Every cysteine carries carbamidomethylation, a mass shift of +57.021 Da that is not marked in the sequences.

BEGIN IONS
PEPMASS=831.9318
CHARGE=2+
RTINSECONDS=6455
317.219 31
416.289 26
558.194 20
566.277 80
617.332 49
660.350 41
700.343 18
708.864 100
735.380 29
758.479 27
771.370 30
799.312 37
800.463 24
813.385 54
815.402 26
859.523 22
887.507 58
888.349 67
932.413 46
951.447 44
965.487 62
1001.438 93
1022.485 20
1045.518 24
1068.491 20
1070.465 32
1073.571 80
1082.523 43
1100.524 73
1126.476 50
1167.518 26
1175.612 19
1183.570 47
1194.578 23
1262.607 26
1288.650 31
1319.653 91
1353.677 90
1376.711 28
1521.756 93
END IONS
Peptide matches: {"VFPGCQDTGTAIVLGK": "90%"}
Theoretical neutral mass: 1661.8447 Da | Mass error: +2.6 ppm | Share of listed intensity explained: 11% | Residues the ladder does not order: V1-F2, P3-D7, G9-I12, L14-K16
Peak assignments: 708.864 is y14 2+; 317.219 is y3; 758.479 is y8; 416.289 is y4; 859.523 is y9

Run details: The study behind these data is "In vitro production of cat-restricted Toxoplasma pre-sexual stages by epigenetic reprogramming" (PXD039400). Organisms in this study: Homo sapiens and Toxoplasma gondii RH. The study tests whether the transcription factors AP2XII-1 and AP2XI-2 repress merozoite genes in Toxoplasma tachyzoites. Human fibroblasts were infected with an RH strain in which both factors carry auxin-inducible degrons. The cells were treated with indole-3-acetic acid for 24, 32 or 48 h or mock-treated, and whole-proteome changes were measured in three biological replicates per condition. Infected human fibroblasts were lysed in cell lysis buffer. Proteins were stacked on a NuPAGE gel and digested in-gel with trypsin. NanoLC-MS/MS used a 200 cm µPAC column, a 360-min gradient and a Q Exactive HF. Conditions of this sample: strain: RH AP2XII-1 mAID / AP2XI-2 mAID; material: infected human foreskin fibroblast cells; genotype: AP2XII-1 and AP2XI-2 conditional double knockdown (auxin-inducible degron); treatment: indole-3-acetic acid (AP2 depletion); time: 48 h; medium: DMEM with 10% fetal bovine serum. The proteins were cleaved with trypsin. Mass spectrometer: Q Exactive HF.